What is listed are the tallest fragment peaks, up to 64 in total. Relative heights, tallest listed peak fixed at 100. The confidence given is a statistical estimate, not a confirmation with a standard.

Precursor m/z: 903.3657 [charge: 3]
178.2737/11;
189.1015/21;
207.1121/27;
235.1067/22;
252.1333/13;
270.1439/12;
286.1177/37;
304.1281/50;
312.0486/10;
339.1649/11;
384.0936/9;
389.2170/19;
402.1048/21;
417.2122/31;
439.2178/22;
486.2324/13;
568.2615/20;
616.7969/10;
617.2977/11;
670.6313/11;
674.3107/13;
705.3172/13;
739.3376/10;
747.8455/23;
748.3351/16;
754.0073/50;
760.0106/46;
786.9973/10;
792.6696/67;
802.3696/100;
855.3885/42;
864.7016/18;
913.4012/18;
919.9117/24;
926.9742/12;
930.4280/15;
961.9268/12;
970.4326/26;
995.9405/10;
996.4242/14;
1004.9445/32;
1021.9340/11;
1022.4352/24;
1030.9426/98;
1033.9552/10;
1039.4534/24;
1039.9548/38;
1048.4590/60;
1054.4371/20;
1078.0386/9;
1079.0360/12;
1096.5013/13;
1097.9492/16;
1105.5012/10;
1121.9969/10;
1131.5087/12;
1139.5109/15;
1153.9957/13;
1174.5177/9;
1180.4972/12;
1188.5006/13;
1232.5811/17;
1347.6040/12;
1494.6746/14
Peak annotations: a2 (207.1121) | b2 (235.1067) | b3-H3PO4 (304.1281) | b3-H2O (384.0936) | b3 (402.1048) | b4-H3PO4 (417.2122) | y3 (439.2178) | y4 (568.2615) | y10 2+ (616.7969) | y10 2+ isotope (617.2977) | y11 2+ (674.3107) | y5 (705.3172) | y12-NH3 2+ (739.3376) | y12 2+ (747.8455) | y12 2+ isotope (748.3351) | y6 (802.3696) | y14 2+ (855.3885) | y7-NH3 (913.4012) | y15 2+ (919.9117) | y7 (930.4280) | y16-NH3 2+ (961.9268) | y16 2+ (970.4326) | y17-H3PO4 2+ (1004.9445) | b18-H3PO4 2+ (1021.9340) | b18-H3PO4 2+ isotope (1022.4352) | y18-H3PO4 2+ (1048.4590) | y19 2+ (1153.9957) | y20-H3PO4 2+ (1188.5006) | y10 (1232.5811) | y11 (1347.6040) | y12 (1494.6746)
Suggested sequence: FSS[+79.9663]LSS[+79.9663]TESQFDSSKQPHEYEK 0.90
Chemical formula: C110H164N28O48P2
Precursor error: +0.9 ppm
Bond coverage: 13 of 21
Precursor neutral mass: 2707.075 Da
Residues whose order the peaks leave open: F1-S2, L4-S6, S9-Q10, S13-K15, Y20-K22

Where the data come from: The study covers Saccharomyces cerevisiae and Homo sapiens. Recorded for this sample: extract: phosphopeptides (Fe(III)-IMAC enrichment). Instrument of acquisition: Orbitrap Fusion Lumos.